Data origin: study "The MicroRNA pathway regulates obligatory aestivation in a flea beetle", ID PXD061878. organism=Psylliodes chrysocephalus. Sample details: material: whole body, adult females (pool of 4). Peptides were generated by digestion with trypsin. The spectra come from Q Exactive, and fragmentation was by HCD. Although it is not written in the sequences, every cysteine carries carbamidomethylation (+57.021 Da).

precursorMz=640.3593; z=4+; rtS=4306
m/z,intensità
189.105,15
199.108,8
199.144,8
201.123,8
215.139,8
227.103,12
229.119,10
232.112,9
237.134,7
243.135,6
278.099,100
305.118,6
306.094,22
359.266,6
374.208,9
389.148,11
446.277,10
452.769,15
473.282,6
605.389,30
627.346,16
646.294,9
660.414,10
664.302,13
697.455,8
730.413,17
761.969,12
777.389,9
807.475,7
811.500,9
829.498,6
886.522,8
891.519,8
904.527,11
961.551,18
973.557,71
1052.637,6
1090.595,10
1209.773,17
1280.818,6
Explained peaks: y11 at 1209.773, y11^2 at 605.389, y12 at 1280.818, y13^2 at 697.455, y14^2 at 761.969, y15^2 at 811.500, y16^2 at 891.519, b2 at 237.134, b6 at 664.302, b7 at 777.389, b6-H2O at 646.294, int CVE at 389.148
Matches:
  HVPENSICVEIAPTGLLQAILKR (90%)
Mods: only the fixed ones
Precursor error: +1.2 ppm
Matched intensity: 24%
Cleavages seen: 8 of 22
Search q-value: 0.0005
From protein: Fatty acid synthase (PSYICH_LOCUS15116, A0A9P0DBQ1)
Position in protein: 765-787
Measured neutral mass: 2557.408 Da